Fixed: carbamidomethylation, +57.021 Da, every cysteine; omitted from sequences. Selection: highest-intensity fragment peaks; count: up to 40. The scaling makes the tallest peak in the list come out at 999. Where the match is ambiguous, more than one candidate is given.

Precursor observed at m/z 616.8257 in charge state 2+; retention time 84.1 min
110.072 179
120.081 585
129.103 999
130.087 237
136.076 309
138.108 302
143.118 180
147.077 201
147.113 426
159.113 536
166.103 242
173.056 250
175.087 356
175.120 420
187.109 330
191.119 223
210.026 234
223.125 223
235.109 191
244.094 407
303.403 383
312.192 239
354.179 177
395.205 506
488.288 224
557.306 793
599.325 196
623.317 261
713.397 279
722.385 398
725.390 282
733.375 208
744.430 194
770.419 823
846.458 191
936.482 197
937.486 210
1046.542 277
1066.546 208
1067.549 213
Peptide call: SVAELADSAEIK
Estimated confidence: 0.90
Monoisotopic mass: 1231.6296 Da
Share of listed intensity explained: 24%
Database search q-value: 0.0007
Neutral mass: 1231.637 Da
Order not fixed by the main ion series: S1-V2, A3-E4, A6-I11
Fragment assignments: y1 at 147.113, y7 at 733.375, y8 at 846.458, y10 at 1046.542, b2 at 187.109, y1-H2O at 129.103, y1-NH3 at 130.087, a2 at 159.113

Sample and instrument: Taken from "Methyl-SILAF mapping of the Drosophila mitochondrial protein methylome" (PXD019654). Sample: Drosophila melanogaster. Protease used: trypsin. Fragment ions were generated by HCD.